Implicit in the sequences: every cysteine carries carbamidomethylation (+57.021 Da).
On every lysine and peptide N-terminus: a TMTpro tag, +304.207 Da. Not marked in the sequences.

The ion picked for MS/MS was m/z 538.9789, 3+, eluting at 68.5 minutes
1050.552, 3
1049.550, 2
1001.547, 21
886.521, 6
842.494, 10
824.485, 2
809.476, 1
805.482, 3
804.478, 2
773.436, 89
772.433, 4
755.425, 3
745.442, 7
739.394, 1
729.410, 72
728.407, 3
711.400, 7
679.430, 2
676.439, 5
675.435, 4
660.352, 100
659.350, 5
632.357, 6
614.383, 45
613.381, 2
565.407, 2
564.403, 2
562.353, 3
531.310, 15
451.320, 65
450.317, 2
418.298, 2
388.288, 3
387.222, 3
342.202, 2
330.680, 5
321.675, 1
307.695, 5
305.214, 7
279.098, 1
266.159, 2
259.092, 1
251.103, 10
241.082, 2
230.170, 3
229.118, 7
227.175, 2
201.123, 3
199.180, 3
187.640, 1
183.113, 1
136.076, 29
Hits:
  PEELIDYK | 99%
Modifications: only the fixed ones
Elemental formula: C62[13C]14H121N11[15N]4O22
Monoisotopic mass: 1613.9162 Da
Precursor mass error: -0.8 ppm
Backbone bonds with an ion: 6 of 7
Observed mass: 1613.915 Da
Residues the ladder does not order: P1-E2
What each peak is:
451.320  y1
614.383  y2
307.695  y2(2+)
729.410  y3
842.494  y4
531.310  b2
660.352  b3
773.436  b4
886.521  b5
1001.547  b6
711.400  y3-H2O
824.485  y4-H2O
755.425  b4-H2O
632.357  a3
745.442  a4
199.180  internal-LI-CO
201.123  internal-ID-CO
227.175  internal-LI
229.118  internal-ID
241.082  internal-EE-H2O
251.103  internal-DY-CO
259.092  internal-EE
279.098  internal-DY
342.202  internal-LID
136.076  imm(Y)
305.214  intact tag

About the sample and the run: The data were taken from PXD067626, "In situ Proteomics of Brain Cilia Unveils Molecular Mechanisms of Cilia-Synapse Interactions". Organism(s): Mus musculus. Recorded for this sample: extract: streptavidin-enriched biotinylated proteins; fraction: fraction 4. Proteins were cut into peptides with trypsin. Fragmentation was carried out by HCD.